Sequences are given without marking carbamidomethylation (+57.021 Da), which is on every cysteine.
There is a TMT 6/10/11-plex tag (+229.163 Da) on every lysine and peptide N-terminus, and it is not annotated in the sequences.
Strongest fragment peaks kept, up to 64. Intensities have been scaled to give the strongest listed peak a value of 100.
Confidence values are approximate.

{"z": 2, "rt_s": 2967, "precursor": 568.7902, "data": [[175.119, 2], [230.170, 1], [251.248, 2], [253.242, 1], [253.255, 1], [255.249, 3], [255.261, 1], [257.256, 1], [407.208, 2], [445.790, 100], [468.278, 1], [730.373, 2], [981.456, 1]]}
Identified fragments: y1 at 175.119, y3 at 407.208, b2 at 468.278, b4 at 730.373, intact tag at 230.170
Likeliest peptide: THFDTMR
Assignment confidence: very likely, 90%
Calculated mass: 1135.5647 Da | Share of listed intensity explained: 7% | Cleavages seen: 3 of 6 | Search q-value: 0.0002 | Protein match: Apolipoprotein C-I (A0A3Q2ECG4) | Position in protein: 49-55 | Organism: Cyprinodon variegatus | Measured neutral mass: 1135.566 Da

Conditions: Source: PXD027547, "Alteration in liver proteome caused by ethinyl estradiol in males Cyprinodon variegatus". The material is from Cyprinodon variegatus. The sample: run type: fraction series; material: liver; sex: male; TMT mix: 5 ethinyl estradiol 100 ng/L pools and 5 solvent control (DMSO) pools; time: 7 days exposure. Proteolysis was carried out with trypsin. Source instrument: LTQ Orbitrap Elite.